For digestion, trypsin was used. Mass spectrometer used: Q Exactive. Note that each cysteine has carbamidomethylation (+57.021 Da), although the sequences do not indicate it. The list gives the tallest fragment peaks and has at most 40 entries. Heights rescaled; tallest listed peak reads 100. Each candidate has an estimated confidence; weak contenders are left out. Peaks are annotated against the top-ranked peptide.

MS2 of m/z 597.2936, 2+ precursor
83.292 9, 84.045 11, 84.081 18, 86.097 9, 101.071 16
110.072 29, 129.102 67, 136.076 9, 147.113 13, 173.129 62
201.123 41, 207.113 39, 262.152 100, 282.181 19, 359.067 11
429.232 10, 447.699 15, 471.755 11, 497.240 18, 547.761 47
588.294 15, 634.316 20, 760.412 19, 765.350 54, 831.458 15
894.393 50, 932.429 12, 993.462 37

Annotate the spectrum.
262.152: y2+
173.129: a2+
765.350: y6+
894.393: y7+
547.761: y9++
201.123: b2+
993.462: y8+
634.316: y5+
282.181: b3-H2O+
84.081: immonium K-NH3
497.240: y8++
588.294: prec-H2O++
447.699: y7++
932.429: b8+
84.045: immonium E-H2O
429.232: b4+

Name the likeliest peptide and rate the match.
VTVEMKEDSR, very strong, 99%

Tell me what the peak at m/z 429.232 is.
m/z 429.232 is due to b4+, that is, the first 4 residues (VTVE), charge 1+.

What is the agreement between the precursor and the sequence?
The error is -2.6 ppm, given a calculated m/z of 597.2952.